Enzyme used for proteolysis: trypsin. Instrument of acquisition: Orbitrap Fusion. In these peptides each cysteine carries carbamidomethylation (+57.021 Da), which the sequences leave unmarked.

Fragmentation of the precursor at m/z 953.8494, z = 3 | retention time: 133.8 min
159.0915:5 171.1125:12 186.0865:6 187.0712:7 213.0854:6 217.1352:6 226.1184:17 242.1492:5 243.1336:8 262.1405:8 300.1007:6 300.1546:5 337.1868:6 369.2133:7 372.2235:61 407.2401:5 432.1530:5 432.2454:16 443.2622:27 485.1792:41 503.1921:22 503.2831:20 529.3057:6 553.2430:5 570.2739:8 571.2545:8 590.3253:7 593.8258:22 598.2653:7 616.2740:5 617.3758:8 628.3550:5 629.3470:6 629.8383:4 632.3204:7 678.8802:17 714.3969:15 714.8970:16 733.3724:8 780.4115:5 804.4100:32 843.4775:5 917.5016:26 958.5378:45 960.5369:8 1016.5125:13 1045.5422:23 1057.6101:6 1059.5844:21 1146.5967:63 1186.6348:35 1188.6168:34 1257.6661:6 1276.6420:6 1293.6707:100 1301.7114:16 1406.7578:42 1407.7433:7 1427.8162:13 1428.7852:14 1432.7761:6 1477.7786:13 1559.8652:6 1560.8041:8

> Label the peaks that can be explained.
y(3) = 372.2235, y(4) = 443.2622, y(5) = 590.3253, y(9) = 958.5378, y(10) = 1059.5844, y(11) = 1188.6168, y(12) = 1301.7114, y(15) = 1560.8041, b(4) = 407.2401, b(6) = 617.3758, b(8) = 843.4775, b(10) = 1057.6101, b(10)++ = 529.3057, b(11) = 1186.6348, b(11)++ = 593.8258, b(13)++ = 678.8802, b(14)++ = 714.3969, int IGA = 242.1492, int EIG = 300.1546, int PSLA = 369.2133, int PETLE = 570.2739, b(14)++ 13C = 714.8970

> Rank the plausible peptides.
VLGHPLPETLEIGAMLETPSLAFAPQK 99%

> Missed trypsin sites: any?
It has none.